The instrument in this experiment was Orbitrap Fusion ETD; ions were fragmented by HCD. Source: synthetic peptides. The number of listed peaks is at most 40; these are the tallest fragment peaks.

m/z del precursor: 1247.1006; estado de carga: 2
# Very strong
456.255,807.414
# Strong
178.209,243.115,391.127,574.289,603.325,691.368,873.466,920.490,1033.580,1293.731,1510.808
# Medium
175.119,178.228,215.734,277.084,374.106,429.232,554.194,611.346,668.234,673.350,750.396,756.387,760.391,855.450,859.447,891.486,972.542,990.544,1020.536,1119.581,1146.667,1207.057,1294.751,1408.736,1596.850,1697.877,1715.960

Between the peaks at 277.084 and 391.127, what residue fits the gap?
A gap of 114.043 fits asparagine (N), residue mass 114.043.

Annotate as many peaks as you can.
175.119  y1
456.255  y4
603.325  y5
750.396  y6
807.414  y7
920.490  y8
1033.580  y9
1146.667  y10
1293.731  y11
1596.850  y14
1697.877  y15
277.084  b2
391.127  b3
554.194  b4
668.234  b5
374.106  b3-NH3
1294.751  y11 13C

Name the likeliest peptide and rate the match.
M(+15.99)ENYNQTSTDFILLGFFPPSR (0.90)

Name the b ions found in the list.
b2, b3, b4 and b5.